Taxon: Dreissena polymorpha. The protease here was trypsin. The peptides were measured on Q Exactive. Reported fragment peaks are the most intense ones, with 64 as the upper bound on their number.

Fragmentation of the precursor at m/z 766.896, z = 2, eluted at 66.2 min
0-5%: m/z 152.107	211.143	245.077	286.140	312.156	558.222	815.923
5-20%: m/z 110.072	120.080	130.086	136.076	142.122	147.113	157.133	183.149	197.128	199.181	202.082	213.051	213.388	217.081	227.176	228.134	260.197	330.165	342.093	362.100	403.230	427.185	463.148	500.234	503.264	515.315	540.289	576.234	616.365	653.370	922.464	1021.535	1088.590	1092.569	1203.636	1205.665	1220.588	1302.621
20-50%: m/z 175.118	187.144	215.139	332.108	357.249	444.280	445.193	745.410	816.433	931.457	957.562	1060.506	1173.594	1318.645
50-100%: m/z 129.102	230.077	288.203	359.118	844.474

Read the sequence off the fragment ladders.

A neutral mass of 1531.777 Da follows from the precursor at m/z 766.896 with charge 2+.

The y-ion series, read from the C-terminus, with a start of 19.018 (water plus a proton):
y1 147.113: +128.095 = K
y2 260.197: +113.084 = L/I
y3 357.249: +97.052 = P
y4 444.280: +87.031 = S
y5 515.315: +71.035 = A
y6 616.365: +101.050 = T
y7 745.410: +129.045 = E
y8 844.474: +99.064 = V
y9 957.562: +113.088 = L/I
y10 1088.590: +131.028 = M
y11 1203.636: +115.046 = D
y12 1318.645: +115.009 = D
MH+ - last y ion: 214.14 = a gap that fits L/I + T (order open)

From the N-terminus, the b series, with one proton (1.007) as its origin:
b2 215.139: +214.132 = a gap that fits L/I + T (order open)
b3 330.165: +115.026 = D
b4 445.193: +115.028 = D
b5 576.234: +131.041 = M

The steps fix (214.132 Da)DDMLVETASPLK, where a mass stands for residues that they leave open. Read L as L or I.

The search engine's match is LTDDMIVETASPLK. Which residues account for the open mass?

214.132 Da is LT, whose residues add up to 214.132.
Total: 1531.780 Da calculated, 1531.777 Da from the precursor.

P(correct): 99%
Peak identities: [(147.11, "y1"), (260.20, "y2"), (357.25, "y3"), (444.28, "y4"), (515.32, "y5"), (616.37, "y6"), (745.41, "y7"), (844.47, "y8"), (957.56, "y9"), (1088.59, "y10"), (1203.64, "y11"), (1318.65, "y12"), (215.14, "b2"), (330.17, "b3"), (445.19, "b4"), (576.23, "b5"), (129.10, "y1-H2O"), (130.09, "y1-NH3"), (197.13, "b2-H2O"), (312.16, "b3-H2O"), (427.19, "b4-H2O"), (558.22, "b5-H2O"), (187.14, "a2"), (332.11, "int. TDD"), (362.10, "int. DDM"), (463.15, "int. TDDM")]
Looks chimeric with: NDELEDYLHDIR (2+, m/z 766.35): y1 175.12, b2 230.08, y2 288.20, b3 359.12, y3 403.23, y4 540.29, y5 653.37, y6 816.43, y7 931.46, y8 1060.51, y9 1173.59